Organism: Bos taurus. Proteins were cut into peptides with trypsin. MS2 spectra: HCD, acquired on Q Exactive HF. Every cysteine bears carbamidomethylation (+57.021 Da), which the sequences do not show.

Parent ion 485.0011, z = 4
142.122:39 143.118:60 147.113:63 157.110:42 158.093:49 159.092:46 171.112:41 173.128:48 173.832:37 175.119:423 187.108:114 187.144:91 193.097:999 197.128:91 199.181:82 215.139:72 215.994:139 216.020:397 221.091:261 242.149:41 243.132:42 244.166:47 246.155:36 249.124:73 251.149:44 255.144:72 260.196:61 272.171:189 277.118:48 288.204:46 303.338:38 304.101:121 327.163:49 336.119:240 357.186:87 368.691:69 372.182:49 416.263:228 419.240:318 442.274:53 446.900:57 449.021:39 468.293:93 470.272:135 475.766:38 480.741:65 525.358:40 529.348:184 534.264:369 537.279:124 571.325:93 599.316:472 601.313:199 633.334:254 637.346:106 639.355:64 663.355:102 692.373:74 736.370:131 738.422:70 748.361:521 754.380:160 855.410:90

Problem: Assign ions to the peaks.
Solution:
175.119 y1 +R
480.741 y7^2
537.279 y8^2 +L
601.313 y9^2 +Q
446.900 y10^3 +H
357.186 b3 +RAE
470.272 b4 +L
599.316 b5 +E
736.370 b6 +H
368.691 b6^2
157.110 y1-H2O
158.093 y1-NH3
442.274 a4

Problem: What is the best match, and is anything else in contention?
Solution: RAELEHQLEELERER
Confidence: 0.99
Competing matches: -
Looks chimeric with: GYDVDFPR (2+), giving b2 221.091, y2 272.171, b3 336.119, y3 419.240, y4 534.264, y5 633.334, y6 748.361